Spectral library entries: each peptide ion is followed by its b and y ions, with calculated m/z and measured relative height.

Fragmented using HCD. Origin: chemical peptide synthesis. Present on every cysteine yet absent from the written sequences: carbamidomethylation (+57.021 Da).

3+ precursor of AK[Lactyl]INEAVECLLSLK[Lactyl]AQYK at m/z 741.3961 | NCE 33
147.113	12	y1
272.160	36	b2
310.176	25	y2
314.669	1	b5 2+
350.187	9	b6 2+
355.198	3	y5 2+
385.245	16	b3
399.721	13	b7 2+
411.740	4	y6 2+
438.235	16	y3
455.256	2	y7 2+
464.243	9	b8 2+
499.287	5	b4
509.272	47	y4
511.798	2	y8 2+
600.800	1	b10 2+
628.330	23	b5
699.367	42	b6
709.388	54	y5
798.436	34	b7
822.472	32	y6
909.504	100	y7
927.478	19	b8
957.006	6	b16 2+
1022.588	55	y8
1135.672	15	y9

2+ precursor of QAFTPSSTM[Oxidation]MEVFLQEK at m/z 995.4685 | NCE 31
147.113	58	y1
200.103	89	b2
276.155	14	y2
347.171	100	b3
404.214	28	y3
448.219	31	b4
517.298	36	y4
545.272	16	b5
632.304	1	b6
664.366	55	y5
723.336	1	y12 2+
763.435	21	y6
771.863	48	y13 2+
822.386	1	y14 2+
892.477	13	y7
1170.553	14	y9
1271.601	1	y10
1358.633	16	y11
1445.665	14	y12
1542.718	59	y13
1643.766	11	y14
1790.834	1	y15

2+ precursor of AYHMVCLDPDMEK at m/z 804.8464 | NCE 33
147.113	17	y1
276.155	9	y2
372.167	80	b3
407.196	25	y3
495.712	1	b8 2+
503.207	27	b4
504.212	6	y8 2+
522.223	6	y4
602.276	19	b5
619.267	100	y10 2+
619.276	100	y5
687.796	13	y11 2+
734.303	10	y6
762.306	9	b6
847.387	6	y7
875.390	5	b7
990.417	19	b8
1007.417	22	y8
1106.486	25	y9
1202.497	6	b10
1237.526	25	y10
1333.537	1	b11
1374.585	3	y11
1462.580	1	b12

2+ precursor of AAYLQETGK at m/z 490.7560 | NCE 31
143.081	59	b2
147.113	91	y1
204.134	17	y2
281.645	1	y5 2+
305.182	34	y3
306.145	38	b3
338.187	10	y6 2+
419.229	4	b4
419.719	24	y7 2+
434.225	28	y4
547.287	1	b5
562.283	82	y5
675.367	100	y6
838.430	83	y7
909.468	11	y8

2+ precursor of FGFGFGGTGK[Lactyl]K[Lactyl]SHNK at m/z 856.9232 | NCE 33
147.113	22	y1
205.097	35	b2
261.156	28	y2
352.166	13	b3
398.215	28	y3
409.187	22	b4
471.754	2	y7 2+
485.247	41	y4
522.278	2	y8 2+
550.788	5	y9 2+
556.255	5	b5
579.299	14	y10 2+
652.833	14	y11 2+
681.344	23	y12 2+
685.363	28	y5
754.878	15	y13 2+
783.389	8	y14 2+
885.479	9	y6
942.500	38	y7
1043.548	18	y8
1100.569	31	y9
1157.591	100	y10
1304.659	26	y11
1361.681	27	y12
1452.691	2	b13
1508.749	2	y13
1565.771	3	y14
1566.734	2	b14

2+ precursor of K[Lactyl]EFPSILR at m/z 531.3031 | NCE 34
175.119	26	y1
288.203	7	y2
293.190	7	y5 2+
330.166	42	b2
331.163	3	b5 2+
366.724	3	y6 2+
401.287	2	y3
477.234	22	b3
488.319	8	y4
585.372	100	y5
732.440	98	y6
861.483	40	y7